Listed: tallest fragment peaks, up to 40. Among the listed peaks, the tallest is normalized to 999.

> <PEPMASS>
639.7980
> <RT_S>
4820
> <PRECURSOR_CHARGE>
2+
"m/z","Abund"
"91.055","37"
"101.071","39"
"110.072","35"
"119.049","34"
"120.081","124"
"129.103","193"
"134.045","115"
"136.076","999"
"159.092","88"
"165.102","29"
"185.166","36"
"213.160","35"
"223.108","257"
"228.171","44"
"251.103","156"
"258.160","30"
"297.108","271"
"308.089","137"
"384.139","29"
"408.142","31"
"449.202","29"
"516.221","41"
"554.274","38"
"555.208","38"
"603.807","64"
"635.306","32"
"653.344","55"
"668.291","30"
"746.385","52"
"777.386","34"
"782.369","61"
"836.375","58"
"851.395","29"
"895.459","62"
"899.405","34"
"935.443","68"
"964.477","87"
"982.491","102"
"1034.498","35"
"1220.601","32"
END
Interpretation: VKYEDFLSYD, 99%
Modified residues: none | Elemental formula: C60H83N11O20 | Intensity explained: 65% | Cleavages seen: 6 of 9 | Measured neutral mass: 1277.581 Da | Order not shown by the fragments: V1-K2, Y3-D5
Assigned peaks: 120.081: imm. F, 134.045: y1+, 136.076: imm. Y, 223.108: internal SY-CO, 228.171: b2+, 251.103: internal SY, 297.108: y2+, 384.139: y3+, 408.142: internal YED, 555.208: internal YEDF, 635.306: b5+, 782.369: b6+, 895.459: b7+, 964.477: b8-H2O+, 982.491: b8+

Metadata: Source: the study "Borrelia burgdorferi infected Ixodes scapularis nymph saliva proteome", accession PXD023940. Proteolysis was carried out with trypsin. Tandem mass spectra were obtained on Q Exactive.